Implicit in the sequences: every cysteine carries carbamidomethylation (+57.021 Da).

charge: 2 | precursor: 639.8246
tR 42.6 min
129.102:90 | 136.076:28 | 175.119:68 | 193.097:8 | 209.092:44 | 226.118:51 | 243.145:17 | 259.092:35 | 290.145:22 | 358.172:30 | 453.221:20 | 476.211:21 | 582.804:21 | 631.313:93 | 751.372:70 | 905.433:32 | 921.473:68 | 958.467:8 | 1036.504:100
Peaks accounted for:
- 175.119: y(1) +R
- 290.145: y(2) +D
- 476.211: y(4) +GE
- 751.372: y(6) +FK
- 921.473: y(8) +GI
- 1036.504: y(9) +D
- 582.804: y(10)^2 +K
- 243.145: b(2) +NK
- 358.172: b(3) +D
- 226.118: b(2)-17
- 631.313: prec-17^2
ID: NKDGIFKGEDR, 0.99
Chemical formula: C54H87N17O19
Theoretical neutral mass: 1277.6364 Da
Precursor error: -1.4 ppm
Share of listed intensity explained: 68%
Cleavages seen: 7 of 10
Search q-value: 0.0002
Protein: Uncharacterized protein (PP_3705, Q88GL6)
Protein positions: 354-364
Residues the ladder does not order: G4-I5, F6-K7, G8-E9

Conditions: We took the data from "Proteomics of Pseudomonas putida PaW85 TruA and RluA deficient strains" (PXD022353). The sample material stems from Pseudomonas putida KT2440. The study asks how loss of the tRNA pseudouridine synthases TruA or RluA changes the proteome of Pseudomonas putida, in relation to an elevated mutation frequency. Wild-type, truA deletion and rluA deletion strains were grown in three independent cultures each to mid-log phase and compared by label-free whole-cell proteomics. Recorded for this sample: strain: PaW85 (KT2440 isogenic); material: whole cells; genotype: wild type; medium: M9 glucose + casamino acids; time: mid-log phase. The protease used was trypsin. The peptides were measured on LTQ Orbitrap XL.